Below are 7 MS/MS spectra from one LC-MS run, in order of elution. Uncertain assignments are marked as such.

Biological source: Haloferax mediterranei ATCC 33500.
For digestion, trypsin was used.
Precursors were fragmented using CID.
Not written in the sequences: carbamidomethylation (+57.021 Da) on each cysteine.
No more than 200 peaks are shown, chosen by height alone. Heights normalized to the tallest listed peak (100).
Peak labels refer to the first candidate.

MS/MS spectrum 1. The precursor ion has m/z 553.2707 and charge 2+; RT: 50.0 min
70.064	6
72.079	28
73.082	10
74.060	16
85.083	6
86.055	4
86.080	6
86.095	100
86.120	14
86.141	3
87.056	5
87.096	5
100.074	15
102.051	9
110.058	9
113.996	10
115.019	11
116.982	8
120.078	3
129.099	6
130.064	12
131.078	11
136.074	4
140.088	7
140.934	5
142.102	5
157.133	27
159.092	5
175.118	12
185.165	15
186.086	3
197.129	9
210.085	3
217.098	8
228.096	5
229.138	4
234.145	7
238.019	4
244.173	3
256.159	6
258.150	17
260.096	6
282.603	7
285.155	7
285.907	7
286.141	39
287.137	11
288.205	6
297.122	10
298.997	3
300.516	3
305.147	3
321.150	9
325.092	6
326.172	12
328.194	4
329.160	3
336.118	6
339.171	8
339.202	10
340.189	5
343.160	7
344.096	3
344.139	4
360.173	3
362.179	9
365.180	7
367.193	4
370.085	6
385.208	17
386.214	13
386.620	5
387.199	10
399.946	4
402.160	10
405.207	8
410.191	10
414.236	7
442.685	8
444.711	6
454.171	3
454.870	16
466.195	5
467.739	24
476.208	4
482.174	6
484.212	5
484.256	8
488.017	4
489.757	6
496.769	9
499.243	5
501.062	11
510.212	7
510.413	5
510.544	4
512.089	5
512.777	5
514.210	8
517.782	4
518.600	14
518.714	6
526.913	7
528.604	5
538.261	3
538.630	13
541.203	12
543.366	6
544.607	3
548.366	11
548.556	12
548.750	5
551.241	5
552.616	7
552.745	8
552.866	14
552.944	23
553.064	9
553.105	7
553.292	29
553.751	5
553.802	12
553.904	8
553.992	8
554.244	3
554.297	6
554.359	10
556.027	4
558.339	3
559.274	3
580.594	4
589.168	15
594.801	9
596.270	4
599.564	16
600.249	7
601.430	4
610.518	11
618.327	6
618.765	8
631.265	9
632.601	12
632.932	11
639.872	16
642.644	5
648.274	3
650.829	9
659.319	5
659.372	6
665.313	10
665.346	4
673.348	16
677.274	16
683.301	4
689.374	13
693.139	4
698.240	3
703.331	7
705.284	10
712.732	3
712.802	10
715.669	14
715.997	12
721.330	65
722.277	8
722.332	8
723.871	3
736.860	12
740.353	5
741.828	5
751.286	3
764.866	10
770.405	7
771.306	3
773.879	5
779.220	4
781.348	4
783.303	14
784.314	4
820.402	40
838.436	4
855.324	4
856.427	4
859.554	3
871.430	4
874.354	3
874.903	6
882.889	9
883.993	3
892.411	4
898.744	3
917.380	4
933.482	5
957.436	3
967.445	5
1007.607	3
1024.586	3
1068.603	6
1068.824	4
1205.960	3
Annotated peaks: -
ID: no confident match

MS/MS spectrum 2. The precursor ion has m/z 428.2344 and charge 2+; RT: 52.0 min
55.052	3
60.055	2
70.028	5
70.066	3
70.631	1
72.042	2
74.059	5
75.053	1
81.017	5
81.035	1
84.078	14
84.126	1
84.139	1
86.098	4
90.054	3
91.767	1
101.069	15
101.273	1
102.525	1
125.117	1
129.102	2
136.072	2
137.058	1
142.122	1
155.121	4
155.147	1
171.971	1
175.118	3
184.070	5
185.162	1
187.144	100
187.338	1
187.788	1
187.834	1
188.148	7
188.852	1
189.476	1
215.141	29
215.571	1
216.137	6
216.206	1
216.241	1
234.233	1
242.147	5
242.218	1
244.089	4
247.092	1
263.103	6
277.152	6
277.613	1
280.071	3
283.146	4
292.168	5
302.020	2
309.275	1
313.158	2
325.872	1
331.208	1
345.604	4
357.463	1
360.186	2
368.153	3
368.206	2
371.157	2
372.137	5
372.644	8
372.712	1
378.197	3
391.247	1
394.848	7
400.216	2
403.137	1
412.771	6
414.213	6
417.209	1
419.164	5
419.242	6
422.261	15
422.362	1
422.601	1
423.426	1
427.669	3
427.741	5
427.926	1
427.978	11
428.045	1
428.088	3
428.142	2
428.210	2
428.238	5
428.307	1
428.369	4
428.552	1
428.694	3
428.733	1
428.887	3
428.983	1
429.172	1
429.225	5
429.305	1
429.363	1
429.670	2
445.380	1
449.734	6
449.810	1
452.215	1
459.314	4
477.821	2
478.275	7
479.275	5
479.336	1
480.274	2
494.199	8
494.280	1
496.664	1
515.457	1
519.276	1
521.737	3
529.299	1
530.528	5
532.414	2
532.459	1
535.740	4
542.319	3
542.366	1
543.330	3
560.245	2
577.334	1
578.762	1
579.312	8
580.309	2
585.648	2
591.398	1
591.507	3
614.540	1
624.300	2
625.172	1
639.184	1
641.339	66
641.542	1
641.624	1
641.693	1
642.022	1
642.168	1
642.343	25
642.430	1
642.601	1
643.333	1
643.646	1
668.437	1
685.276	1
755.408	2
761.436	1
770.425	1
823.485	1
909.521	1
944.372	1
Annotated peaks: -
ID: unidentified

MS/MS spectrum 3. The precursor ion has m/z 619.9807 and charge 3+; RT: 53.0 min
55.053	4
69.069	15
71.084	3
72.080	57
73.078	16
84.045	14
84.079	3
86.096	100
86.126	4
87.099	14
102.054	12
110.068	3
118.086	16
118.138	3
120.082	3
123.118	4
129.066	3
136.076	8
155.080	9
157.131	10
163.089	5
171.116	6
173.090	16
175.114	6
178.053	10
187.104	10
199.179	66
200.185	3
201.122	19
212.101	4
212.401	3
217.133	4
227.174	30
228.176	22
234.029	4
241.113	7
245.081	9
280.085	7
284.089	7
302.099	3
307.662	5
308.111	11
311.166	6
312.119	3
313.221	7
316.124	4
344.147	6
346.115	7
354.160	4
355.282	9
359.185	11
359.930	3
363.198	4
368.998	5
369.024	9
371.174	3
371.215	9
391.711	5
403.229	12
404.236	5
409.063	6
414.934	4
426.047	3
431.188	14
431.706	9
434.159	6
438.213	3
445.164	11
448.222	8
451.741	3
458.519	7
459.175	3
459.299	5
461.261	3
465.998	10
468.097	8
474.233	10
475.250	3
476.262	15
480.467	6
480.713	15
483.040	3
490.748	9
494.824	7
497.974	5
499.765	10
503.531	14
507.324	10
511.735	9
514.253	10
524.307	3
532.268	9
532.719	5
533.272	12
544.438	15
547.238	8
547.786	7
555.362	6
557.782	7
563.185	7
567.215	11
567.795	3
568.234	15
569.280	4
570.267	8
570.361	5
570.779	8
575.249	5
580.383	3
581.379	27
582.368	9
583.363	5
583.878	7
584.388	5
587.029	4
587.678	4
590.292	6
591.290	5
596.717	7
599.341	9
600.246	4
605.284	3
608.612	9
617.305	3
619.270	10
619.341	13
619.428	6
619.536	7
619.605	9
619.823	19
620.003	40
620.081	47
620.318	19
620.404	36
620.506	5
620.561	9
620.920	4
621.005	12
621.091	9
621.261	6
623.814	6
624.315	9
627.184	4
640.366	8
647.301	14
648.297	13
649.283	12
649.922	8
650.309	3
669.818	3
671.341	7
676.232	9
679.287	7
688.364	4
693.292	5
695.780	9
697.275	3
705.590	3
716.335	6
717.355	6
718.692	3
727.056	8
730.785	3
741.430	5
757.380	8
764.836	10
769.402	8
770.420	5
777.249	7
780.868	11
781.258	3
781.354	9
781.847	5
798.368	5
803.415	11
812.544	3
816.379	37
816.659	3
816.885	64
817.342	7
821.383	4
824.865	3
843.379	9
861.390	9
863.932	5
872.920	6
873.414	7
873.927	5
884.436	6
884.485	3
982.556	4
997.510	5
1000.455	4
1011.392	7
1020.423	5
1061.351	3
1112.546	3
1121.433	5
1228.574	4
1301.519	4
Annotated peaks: 688.364 y5; 803.415 y6; 451.741 y7^2; 716.335 y12^2; 780.868 y13^2; 816.379 y14^2; 872.920 y15^2; 227.174 b2; 671.341 y5-NH3; 1000.455 y8-NH3; 1228.574 y10-NH3; 863.932 y15-H2O^2; 199.179 a2; 284.089 int(GED-H2O); 302.099 int(GED); 344.147 int(DID); 459.175 int(DVDE); 72.080 imm(V); 84.045 imm(E-H2O); 86.096 imm(L/I); 102.054 imm(E); 87.099 imm(L/I) 13C; 200.185 a2 13C; 816.885 y14^2 13C; 873.414 y15^2 13C
ID: IIAEGEDIDVDEVERR - medium

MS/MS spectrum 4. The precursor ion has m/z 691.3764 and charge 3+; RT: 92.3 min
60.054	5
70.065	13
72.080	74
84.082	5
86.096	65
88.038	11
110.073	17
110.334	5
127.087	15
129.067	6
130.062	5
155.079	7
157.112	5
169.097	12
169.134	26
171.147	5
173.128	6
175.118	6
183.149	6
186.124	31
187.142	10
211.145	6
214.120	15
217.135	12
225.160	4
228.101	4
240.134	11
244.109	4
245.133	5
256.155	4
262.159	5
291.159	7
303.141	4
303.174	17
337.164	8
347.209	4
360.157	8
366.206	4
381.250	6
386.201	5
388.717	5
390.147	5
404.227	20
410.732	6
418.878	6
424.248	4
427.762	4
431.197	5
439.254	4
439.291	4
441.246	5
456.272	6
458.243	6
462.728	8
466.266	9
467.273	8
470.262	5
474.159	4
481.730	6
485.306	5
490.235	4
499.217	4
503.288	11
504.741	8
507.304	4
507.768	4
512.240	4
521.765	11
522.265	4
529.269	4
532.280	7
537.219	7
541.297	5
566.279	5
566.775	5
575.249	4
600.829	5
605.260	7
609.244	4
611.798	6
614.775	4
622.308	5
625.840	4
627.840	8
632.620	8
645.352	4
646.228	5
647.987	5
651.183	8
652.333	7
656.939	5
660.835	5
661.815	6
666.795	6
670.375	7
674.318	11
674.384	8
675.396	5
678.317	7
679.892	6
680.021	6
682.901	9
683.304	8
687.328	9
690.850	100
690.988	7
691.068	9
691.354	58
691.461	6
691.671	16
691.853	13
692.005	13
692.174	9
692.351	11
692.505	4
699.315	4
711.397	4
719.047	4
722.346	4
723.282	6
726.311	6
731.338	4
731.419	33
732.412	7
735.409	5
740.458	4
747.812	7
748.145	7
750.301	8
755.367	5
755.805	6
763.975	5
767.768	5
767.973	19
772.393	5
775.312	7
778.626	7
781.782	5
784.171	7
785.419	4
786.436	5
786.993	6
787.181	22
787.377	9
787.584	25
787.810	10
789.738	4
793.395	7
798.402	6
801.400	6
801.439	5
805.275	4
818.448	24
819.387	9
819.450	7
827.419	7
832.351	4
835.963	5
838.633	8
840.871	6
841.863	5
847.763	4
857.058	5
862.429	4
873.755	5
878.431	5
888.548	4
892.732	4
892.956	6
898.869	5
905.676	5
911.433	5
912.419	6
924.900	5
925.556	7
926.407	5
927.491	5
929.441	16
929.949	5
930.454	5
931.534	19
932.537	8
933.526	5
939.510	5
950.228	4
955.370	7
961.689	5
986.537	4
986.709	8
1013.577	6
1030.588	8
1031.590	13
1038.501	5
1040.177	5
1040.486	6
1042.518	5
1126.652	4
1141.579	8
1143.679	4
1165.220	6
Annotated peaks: -
ID: no reliable match

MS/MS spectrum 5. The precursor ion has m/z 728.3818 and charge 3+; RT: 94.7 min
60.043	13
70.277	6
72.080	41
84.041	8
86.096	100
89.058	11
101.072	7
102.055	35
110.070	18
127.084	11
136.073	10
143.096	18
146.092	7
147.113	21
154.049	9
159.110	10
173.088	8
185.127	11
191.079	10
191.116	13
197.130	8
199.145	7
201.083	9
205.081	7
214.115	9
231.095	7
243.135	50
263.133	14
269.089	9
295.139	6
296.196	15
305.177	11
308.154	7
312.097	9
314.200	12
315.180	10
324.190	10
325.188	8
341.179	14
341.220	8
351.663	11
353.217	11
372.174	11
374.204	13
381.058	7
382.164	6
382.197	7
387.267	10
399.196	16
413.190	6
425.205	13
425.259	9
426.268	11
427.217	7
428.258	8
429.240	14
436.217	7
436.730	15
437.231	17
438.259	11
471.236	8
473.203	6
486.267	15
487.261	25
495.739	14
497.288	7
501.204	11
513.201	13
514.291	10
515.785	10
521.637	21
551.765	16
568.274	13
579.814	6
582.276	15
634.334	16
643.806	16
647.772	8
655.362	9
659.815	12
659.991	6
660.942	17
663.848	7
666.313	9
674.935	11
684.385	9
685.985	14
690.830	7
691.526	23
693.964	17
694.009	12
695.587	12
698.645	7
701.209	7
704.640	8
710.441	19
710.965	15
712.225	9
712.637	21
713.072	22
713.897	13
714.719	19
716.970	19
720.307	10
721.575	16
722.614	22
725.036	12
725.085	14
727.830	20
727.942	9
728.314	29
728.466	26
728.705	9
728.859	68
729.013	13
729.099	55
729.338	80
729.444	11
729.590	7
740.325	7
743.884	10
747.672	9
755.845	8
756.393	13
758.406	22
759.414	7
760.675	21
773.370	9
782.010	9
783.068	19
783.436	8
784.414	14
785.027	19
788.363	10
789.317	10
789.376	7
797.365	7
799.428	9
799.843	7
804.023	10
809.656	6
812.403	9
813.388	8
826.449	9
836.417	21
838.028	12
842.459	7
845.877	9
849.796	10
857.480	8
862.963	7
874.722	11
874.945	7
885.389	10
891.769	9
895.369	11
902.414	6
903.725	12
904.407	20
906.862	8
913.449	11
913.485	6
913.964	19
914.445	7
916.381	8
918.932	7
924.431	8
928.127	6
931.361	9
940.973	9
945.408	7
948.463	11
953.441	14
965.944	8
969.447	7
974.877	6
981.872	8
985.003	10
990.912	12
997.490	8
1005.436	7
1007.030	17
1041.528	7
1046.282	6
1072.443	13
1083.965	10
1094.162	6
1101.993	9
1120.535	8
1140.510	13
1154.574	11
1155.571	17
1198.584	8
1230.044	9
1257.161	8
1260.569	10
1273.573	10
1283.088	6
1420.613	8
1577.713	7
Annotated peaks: -
ID: unassigned

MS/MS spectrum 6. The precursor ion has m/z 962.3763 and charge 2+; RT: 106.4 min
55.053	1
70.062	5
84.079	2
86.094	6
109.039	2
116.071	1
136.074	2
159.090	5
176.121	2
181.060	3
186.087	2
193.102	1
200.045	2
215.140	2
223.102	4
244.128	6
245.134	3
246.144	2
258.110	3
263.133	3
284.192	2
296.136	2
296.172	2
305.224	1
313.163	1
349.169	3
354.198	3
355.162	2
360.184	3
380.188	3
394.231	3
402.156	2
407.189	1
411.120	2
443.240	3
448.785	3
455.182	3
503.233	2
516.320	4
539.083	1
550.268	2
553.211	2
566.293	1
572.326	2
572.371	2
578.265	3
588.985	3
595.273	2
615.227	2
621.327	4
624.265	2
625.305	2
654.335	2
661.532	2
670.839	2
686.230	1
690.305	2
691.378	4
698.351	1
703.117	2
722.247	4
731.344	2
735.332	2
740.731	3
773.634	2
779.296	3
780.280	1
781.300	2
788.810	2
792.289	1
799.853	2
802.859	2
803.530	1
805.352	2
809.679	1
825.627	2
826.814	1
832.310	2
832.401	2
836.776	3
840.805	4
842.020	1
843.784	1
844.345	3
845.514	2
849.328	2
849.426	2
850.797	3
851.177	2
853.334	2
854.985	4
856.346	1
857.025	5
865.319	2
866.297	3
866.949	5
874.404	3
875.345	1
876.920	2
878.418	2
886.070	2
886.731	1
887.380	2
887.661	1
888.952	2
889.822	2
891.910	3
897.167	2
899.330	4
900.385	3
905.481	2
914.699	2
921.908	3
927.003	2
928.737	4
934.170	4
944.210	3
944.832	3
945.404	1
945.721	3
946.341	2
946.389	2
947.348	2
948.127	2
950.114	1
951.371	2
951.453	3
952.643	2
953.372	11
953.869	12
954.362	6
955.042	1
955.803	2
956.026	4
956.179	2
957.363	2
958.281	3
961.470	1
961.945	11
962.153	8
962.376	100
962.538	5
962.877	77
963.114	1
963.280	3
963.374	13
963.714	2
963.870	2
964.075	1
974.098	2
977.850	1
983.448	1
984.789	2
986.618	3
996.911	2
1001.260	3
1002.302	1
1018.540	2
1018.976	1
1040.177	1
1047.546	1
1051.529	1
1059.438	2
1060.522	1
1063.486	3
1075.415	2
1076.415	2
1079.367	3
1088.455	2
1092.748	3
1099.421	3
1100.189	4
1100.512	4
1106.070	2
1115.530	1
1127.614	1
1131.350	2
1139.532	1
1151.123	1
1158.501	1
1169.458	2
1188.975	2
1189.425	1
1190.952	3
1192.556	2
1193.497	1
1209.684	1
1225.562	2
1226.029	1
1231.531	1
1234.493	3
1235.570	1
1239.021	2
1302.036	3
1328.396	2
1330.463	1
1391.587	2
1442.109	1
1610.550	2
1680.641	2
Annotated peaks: -
ID: unknown

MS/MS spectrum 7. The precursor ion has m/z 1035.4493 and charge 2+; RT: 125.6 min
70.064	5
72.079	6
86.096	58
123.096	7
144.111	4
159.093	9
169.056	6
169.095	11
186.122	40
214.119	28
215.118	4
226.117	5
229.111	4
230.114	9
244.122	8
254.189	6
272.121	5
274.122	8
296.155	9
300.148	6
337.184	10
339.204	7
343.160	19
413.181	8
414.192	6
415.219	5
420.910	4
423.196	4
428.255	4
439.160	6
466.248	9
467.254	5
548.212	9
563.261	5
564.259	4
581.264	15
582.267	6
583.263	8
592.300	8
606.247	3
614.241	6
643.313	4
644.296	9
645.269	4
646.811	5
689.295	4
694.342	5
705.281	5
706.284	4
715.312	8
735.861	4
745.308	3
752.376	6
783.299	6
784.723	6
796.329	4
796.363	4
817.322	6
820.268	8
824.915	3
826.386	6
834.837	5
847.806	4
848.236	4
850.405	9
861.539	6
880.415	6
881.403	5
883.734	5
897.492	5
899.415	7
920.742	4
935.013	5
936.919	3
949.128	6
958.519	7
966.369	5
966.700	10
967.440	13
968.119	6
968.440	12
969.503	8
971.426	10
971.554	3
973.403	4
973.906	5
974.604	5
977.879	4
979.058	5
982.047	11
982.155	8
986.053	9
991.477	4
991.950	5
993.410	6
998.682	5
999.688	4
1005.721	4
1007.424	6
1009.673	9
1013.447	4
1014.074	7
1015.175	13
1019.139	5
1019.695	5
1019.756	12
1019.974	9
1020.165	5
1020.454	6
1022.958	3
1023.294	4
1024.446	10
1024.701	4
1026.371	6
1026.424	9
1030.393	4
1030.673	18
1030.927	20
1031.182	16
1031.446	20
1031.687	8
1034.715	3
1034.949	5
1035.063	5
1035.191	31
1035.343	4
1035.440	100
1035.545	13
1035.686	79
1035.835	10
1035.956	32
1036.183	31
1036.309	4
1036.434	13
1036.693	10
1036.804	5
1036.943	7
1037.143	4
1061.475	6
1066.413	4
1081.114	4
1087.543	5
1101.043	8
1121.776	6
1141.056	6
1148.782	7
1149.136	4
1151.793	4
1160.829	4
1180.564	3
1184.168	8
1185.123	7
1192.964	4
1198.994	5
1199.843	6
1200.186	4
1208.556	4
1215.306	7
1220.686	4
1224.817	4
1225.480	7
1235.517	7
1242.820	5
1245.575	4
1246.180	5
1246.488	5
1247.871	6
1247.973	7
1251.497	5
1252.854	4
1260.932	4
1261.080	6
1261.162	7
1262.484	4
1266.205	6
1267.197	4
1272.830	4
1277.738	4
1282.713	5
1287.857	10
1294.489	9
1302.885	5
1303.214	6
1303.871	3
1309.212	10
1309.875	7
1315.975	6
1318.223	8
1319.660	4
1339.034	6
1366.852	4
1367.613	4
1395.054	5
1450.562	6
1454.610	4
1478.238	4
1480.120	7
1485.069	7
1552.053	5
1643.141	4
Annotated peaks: -
ID: no confident match